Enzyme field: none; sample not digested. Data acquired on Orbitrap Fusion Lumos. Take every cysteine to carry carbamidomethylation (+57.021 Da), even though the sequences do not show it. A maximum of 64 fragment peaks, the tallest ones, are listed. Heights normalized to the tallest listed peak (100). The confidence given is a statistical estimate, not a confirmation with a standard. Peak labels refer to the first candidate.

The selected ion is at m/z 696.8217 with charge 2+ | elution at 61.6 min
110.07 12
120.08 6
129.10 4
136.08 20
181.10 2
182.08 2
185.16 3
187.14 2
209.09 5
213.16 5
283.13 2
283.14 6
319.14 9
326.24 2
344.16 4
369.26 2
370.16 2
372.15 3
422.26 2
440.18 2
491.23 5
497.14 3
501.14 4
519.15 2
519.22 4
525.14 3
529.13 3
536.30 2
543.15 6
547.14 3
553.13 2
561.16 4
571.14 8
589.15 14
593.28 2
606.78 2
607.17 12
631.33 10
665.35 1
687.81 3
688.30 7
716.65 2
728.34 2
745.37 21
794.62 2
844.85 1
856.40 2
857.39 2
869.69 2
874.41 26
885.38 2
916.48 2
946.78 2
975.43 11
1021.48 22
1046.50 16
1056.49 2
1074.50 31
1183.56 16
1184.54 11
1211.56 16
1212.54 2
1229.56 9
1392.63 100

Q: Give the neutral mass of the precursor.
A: Subtract 1.00728 from the m/z and multiply the result by 2: 1391.629 Da.

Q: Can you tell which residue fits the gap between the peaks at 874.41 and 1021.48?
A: Gap 147.07: phenylalanine (F), residue mass 147.07.

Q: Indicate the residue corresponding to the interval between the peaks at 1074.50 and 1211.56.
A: They sit 137.06 apart, and that matches histidine (H) (residue mass 137.06).

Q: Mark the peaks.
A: precursor 1392.63, b9 1074.50, y7 874.41, y8 1021.48, y6 745.37, imm(Y) 136.08, a9 1046.50, a10 1183.56, b10 1211.56, imm(H) 110.07, y9 1184.54, b8 975.43, y5 631.33, y2 319.14, precursor-NH3++ 688.30, imm(F) 120.08, a4 491.23, b2 209.09, b4 519.22, a3 344.16, b3 372.15, precursor-H2O++ 687.81, y6-NH3 728.34, y1 182.08, a2 181.10, y7-H2O 856.40, YFE internal 440.18, b9-H2O 1056.49, y7-NH3 857.39

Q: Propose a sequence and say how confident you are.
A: [-17.0265]-QPYFENGRVHY
Est. probability: 99%